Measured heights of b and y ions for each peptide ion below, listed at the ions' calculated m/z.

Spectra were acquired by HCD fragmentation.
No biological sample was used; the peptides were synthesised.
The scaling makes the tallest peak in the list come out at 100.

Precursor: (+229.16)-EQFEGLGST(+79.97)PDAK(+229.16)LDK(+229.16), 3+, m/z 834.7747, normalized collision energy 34
359.21, 12 (b1) | 376.28, 29 (y1) |
481.33, 5 (y4^2) | 487.27, 10 (b2) |
491.30, 6 (y2) | 516.84, 69 (y5^2) |
574.36, 2 (y6^2) | 604.39, 9 (y3) |
622.88, 100 (y7^2) | 634.34, 7 (b3) |
763.38, 11 (b4) | 820.40, 9 (b5) |
870.47, 2 (y12^2) | 933.49, 9 (b6) |
961.64, 1 (y4) | 990.51, 7 (b7) |
1032.68, 1 (y5) | 1064.02, 1 (b15^2) |
1077.54, 3 (b8) | 1244.76, 3 (y7) |
1512.81, 1 (y9)

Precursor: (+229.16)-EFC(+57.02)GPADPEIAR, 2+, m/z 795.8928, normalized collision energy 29
175.12, 5 (y1) | 359.21, 5 (b1) |
359.24, 2 (y3) | 506.28, 4 (b2) |
585.34, 100 (y5) | 666.31, 4 (b3) |
723.33, 3 (b4) | 925.47, 2 (y9) |
1006.45, 81 (b7) | 1085.50, 2 (y10) |
1232.55, 8 (b9) | 1416.67, 1 (b11)

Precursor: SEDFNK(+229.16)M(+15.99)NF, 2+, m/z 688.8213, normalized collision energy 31
166.09, 14 (y1) | 217.08, 48 (b2) |
280.13, 18 (y2) | 332.11, 100 (b3) |
427.16, 26 (y3) | 475.74, 16 (b6^2) |
784.42, 46 (y4) | 898.47, 67 (y5) |
950.48, 81 (b6) | 1045.53, 19 (y6) |
1097.51, 25 (b7) | 1160.56, 26 (y7)

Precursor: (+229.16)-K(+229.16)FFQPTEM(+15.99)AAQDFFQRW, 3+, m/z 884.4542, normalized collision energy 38
205.10, 3 (y1) | 294.22, 10 (b1^2) |
361.20, 6 (y2) | 367.75, 19 (b2^2) |
441.29, 46 (b3^2) | 489.26, 7 (y3) |
505.32, 100 (b4^2) | 553.84, 6 (b5^2) |
587.43, 14 (b1) | 604.37, 24 (b6^2) |
636.33, 8 (y4) | 668.89, 36 (b7^2) |
734.50, 10 (b2) | 742.40, 8 (b8^2) |
777.92, 5 (b9^2) | 783.39, 43 (y5) |
813.44, 3 (b10^2) | 881.56, 14 (b3) |
898.42, 13 (y6) | 934.98, 3 (b12^2) |
1009.62, 25 (b4) | 1026.48, 12 (y7) |
1097.52, 15 (y8) | 1168.55, 16 (y9) |
1315.59, 2 (y10) | 1336.77, 2 (b7) |
1642.73, 1 (y13)

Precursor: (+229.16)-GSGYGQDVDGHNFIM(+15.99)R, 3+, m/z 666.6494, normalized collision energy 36
175.12, 36 (y1) | 287.19, 3 (b1) |
322.15, 4 (y2) | 374.22, 9 (b2) |
417.21, 12 (y6^2) | 431.25, 43 (b3) |
435.24, 7 (y3) | 445.72, 9 (y7^2) |
503.23, 3 (y8^2) | 552.77, 3 (y9^2) |
582.31, 9 (y4) | 594.31, 80 (b4) |
651.33, 48 (b5) | 651.80, 13 (b11^2) |
696.35, 17 (y5) | 708.82, 20 (b12^2) |
779.39, 18 (b6) | 782.35, 10 (b13^2) |
833.41, 3 (y6) | 890.43, 14 (y7) |
894.42, 100 (b7) | 993.48, 9 (b8) |
1005.46, 14 (y8) | 1108.51, 24 (b9) |
1165.53, 19 (b10)

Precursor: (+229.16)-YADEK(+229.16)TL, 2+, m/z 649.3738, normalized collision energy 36
393.23, 38 (b1) | 464.27, 22 (b2) |
533.30, 21 (b5^2) | 579.30, 100 (b3) |
583.83, 19 (b6^2) | 590.41, 29 (y3) |
708.34, 33 (b4) | 719.45, 74 (y4) |
834.48, 25 (y5) | 905.51, 58 (y6)